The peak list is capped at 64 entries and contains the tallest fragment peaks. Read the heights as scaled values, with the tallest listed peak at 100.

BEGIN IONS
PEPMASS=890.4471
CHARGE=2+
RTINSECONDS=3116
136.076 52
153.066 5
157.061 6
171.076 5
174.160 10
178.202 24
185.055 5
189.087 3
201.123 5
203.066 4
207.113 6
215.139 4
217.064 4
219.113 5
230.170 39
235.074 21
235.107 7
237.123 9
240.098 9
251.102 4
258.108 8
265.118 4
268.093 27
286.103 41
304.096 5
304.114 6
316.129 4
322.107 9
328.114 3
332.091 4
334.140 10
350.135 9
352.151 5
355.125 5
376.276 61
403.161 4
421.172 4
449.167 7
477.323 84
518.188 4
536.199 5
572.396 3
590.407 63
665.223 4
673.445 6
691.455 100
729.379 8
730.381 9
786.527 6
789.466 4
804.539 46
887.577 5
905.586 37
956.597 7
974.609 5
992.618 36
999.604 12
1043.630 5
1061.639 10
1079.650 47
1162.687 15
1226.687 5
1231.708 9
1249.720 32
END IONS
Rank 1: DSTYSM[Oxidation]SSTLTLTK[TMT6plex]
ID confidence: very strong, 99%
Lower-ranked matches: n/a
Modifications: oxidation on M6 and a TMT 6/10/11-plex tag on K14; Formula: C72[13C]4H127N16[15N]O29S; Monoisotopic mass: 1778.8811 Da; Mass error: -0.8 ppm; Intensity explained: 80%; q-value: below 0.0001; Measured neutral mass: 1778.880 Da; Stretches of unproven order: D1-S2, Y4-S5
Explained peaks: 136.076 = imm Y; 171.076 = internal-ST-H2O; 185.055 = b2-H2O; 189.087 = internal-ST; 203.066 = b2; 215.139 = internal-TL; 217.064 = internal-SM[Oxidation]-H2O; 230.170 = whole tag; 235.074 = internal-SM[Oxidation]; 237.123 = internal-TY-CO; 251.102 = internal-YS; 265.118 = internal-TY; 286.103 = b3-H2O; 304.096 = internal-SM[Oxidation]S-H2O; 304.114 = b3; 322.107 = internal-SM[Oxidation]S; 334.140 = internal-STY-H2O; 352.151 = internal-STY; 376.276 = y1; 449.167 = b4-H2O; 477.323 = y2; 536.199 = b5-H2O; 572.396 = y3-H2O; 590.407 = y3; 673.445 = y4-H2O; 691.455 = y4; 730.381 = y11-NH3++; 786.527 = y5-H2O; 804.539 = y5; 887.577 = y6-H2O; 905.586 = y6; 974.609 = y7-H2O; 992.618 = y7; 1061.639 = y8-H2O; 1079.650 = y8; 1162.687 = y9-CH4SO; 1226.687 = y9; 1249.720 = y10-CH4SO

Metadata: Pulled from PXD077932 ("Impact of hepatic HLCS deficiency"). The sample comes from Mus musculus. Experimental condition: run type: fraction series; material: liver; genotype: Hlcs floxed; time: 24 h fasted; tmt mix: eGFP-injected control and iCre-injected Hlcs liver knockout; fraction: 17. The proteins had been digested by trypsin. Spectra were acquired by HCD fragmentation; the instrument was Orbitrap Fusion Lumos.